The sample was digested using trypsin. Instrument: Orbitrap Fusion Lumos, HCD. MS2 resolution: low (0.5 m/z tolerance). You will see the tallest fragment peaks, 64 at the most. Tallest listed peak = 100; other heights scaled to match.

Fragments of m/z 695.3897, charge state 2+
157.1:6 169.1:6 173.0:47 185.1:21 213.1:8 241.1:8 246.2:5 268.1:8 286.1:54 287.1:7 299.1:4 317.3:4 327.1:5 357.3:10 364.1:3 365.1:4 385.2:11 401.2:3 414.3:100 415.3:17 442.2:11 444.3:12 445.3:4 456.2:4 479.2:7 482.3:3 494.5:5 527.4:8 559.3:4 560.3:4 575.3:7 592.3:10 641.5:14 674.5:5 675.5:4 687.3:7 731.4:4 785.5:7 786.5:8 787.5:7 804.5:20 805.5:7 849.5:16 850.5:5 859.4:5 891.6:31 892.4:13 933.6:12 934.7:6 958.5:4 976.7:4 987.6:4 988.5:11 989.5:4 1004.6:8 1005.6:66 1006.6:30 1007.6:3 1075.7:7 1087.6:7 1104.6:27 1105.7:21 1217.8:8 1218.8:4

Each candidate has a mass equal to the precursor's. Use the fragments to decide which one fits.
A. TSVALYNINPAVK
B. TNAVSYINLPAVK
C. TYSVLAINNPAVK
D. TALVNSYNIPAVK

Option D, TALVNSYNIPAVK. Ion types: b and y; matched: 5 for A, 8 for B, 4 for C and 14 for D.

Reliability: 99%
Explained peaks: b(2) = 173.0, y(2) = 246.2, b(3)-H2O = 268.1, b(3) = 286.1, y(3) = 317.3, a(4) = 357.3, b(4) = 385.2, y(4) = 414.3, y(4) isotope = 415.3, b(5)-NH3 = 482.3, y(5) = 527.4, y(6) = 641.5, b(7)-H2O = 731.4, y(7)-H2O = 786.5, y(7) = 804.5, y(7) isotope = 805.5, y(8) = 891.6, y(8) isotope = 892.4, b(9)-H2O = 958.5, b(9) = 976.7, y(9)-H2O = 987.6, y(9)-NH3 = 988.5, y(9)-NH3 isotope = 989.5, y(9) = 1005.6, y(9) isotope = 1006.6, y(10)-NH3 = 1087.6, y(10) = 1104.6, y(10) isotope = 1105.7, y(11) = 1217.8, y(11) isotope = 1218.8